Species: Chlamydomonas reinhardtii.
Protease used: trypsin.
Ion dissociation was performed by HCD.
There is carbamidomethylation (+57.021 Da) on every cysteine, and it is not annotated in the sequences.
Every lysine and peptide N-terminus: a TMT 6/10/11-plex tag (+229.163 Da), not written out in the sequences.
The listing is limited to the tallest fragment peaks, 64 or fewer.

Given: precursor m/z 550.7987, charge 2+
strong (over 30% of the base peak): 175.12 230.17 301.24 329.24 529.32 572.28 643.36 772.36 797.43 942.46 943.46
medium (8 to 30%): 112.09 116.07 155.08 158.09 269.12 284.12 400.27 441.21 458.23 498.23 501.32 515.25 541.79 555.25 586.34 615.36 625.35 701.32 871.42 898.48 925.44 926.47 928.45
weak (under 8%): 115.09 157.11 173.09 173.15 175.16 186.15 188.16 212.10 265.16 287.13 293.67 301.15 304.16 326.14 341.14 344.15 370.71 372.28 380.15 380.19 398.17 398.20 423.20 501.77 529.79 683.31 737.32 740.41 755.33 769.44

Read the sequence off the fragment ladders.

From precursor m/z 550.7987 and charge 2+, the neutral mass comes to 1099.583 Da.

y series from the C-terminal end, starting value H2O + H+ (19.018):
y1 175.12: +156.10 = R
y2 304.16: +129.04 = E
y4 458.23: +154.07 = possibly G + P
y5 515.25: +57.02 = G
y6 572.28: +57.03 = G
y7 701.32: +129.04 = E
y8 772.36: +71.04 = A
From the final y ion to the whole peptide (MH+): 328.23 = V with the terminal +229.16

Starting from a proton (1.007), the b series reads from the N-terminus:
b1 329.24: +328.23 = V with the terminal +229.16
b2 400.27: +71.03 = A
b3 529.32: +129.05 = E
b4 586.34: +57.02 = G
b5 643.36: +57.02 = G
b6 740.41: +97.05 = P
b7 797.43: +57.02 = G
b8 926.47: +129.04 = E
Taking water and the last b ion from MH+ leaves 156.11 = R

VAEGGPGER matches; calculated mass 1099.582 Da.

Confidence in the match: high
Ions assigned:
112.09 → Imm-R-NH3
155.08 → internal GP
157.11 → y1-H2O
158.09 → y1-NH3
175.12 → y1
212.10 → internal GGP
230.17 → tag ion
269.12 → internal GGPG
284.12 → internal PGE
287.13 → y2-NH3
301.24 → a1
304.16 → y2
329.24 → b1
341.14 → internal EGGP
344.15 → y3-NH3
372.28 → a2
400.27 → b2
441.21 → y4-NH3
458.23 → y4
498.23 → y5-NH3
501.32 → a3
515.25 → y5
529.32 → b3
541.79 → precursor-H2O^2
555.25 → y6-NH3
572.28 → y6
586.34 → b4
615.36 → a5
625.35 → b5-H2O
643.36 → b5
683.31 → y7-H2O
701.32 → y7
740.41 → b6
755.33 → y8-NH3
769.44 → a7
772.36 → y8
797.43 → b7
898.48 → a8
926.47 → b8